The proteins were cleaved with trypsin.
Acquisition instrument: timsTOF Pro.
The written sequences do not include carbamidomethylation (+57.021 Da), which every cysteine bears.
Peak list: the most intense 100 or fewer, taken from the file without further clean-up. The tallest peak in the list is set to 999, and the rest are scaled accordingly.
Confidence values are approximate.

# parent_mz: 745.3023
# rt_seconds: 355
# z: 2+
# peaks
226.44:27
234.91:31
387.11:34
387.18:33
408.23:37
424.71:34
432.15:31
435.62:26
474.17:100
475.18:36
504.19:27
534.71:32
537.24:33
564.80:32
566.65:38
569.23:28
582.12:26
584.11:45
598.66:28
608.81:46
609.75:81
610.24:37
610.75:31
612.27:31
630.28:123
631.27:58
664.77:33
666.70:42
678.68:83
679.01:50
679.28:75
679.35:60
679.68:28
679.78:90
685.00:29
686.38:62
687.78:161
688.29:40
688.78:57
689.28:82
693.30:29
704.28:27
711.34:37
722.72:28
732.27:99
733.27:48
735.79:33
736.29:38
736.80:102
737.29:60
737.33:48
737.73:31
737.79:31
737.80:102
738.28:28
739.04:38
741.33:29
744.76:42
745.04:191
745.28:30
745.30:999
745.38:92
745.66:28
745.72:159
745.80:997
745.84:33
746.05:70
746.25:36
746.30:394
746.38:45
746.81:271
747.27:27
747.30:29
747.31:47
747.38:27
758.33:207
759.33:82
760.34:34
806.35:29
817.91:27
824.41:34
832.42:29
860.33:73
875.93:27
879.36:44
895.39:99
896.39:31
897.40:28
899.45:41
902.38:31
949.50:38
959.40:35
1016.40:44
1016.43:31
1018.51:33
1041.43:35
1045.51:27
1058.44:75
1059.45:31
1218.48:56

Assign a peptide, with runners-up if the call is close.
DGVCYHQRPDEN
How sure: firm, 99%

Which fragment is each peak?
432.15	b_4
474.17	y_4
475.18	y_4 iso1
609.75	y_9^2
612.27	y_5-H2O
630.28	y_5
679.28	b_11^2
679.78	b_11^2 iso1
687.78	y_11^2
704.28	a_6
732.27	b_6
736.29	parent-H2O^2
736.80	parent-NH3^2
745.30	parent^2
758.33	y_6
759.33	y_6 iso1
760.34	y_6 iso2
860.33	b_7
895.39	y_7
896.39	y_7 iso1
897.40	y_7 iso2
1016.43	b_8
1041.43	y_8-NH3
1058.44	y_8
1059.45	y_8 iso1
1218.48	y_9

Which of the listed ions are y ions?
y4, y5, y6, y7, y8, y9 and y11.

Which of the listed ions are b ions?
b4, b6, b7, b8 and b11.